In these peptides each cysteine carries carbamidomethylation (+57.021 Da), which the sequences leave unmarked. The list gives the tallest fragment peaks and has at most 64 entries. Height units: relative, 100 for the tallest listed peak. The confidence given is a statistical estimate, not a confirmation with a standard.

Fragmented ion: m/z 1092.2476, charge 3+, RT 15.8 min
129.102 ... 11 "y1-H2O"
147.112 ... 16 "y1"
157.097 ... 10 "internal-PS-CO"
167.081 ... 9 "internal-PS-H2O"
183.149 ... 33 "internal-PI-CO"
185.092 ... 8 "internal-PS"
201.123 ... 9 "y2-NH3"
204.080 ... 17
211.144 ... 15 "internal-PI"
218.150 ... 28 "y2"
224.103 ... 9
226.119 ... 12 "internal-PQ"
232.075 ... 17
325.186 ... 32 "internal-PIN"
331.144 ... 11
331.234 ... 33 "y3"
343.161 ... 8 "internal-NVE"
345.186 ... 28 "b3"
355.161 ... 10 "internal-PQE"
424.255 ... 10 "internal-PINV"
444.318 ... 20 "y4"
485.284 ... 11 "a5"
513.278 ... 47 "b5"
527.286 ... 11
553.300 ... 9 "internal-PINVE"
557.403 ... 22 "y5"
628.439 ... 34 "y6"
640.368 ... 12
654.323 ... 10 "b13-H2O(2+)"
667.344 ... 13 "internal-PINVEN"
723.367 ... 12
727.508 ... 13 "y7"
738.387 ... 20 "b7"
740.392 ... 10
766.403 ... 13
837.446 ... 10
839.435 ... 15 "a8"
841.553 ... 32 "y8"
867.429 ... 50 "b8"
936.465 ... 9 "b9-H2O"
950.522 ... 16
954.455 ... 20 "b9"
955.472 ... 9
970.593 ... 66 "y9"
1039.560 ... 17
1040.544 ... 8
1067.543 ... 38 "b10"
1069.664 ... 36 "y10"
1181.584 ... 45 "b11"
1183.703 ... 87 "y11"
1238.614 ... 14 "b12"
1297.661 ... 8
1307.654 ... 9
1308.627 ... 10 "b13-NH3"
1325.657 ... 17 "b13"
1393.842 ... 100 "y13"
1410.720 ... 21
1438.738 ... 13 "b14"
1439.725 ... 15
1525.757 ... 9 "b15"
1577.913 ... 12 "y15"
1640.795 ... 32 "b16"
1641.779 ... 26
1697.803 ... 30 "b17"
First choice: STRPAPQESLNGSLSDGPSPINVENVALLLAK
ID confidence: very strong
Modified residues: none
Formula: C141H236N40O49
Matched intensity: 81%
Cleavages seen: 25 of 31
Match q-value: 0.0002
Measured neutral mass: 3273.721 Da
Order not shown by the fragments: S1-R3, P4-A5, P6-Q7, P18-S19, P20-I21

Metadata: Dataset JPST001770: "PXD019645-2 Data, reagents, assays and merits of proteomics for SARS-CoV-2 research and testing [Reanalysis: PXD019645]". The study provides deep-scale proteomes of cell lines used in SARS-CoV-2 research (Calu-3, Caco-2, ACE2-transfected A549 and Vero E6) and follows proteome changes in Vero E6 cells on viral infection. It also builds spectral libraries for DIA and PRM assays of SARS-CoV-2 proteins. Digestion: trypsin. The mass spectrometer was Orbitrap Fusion Lumos.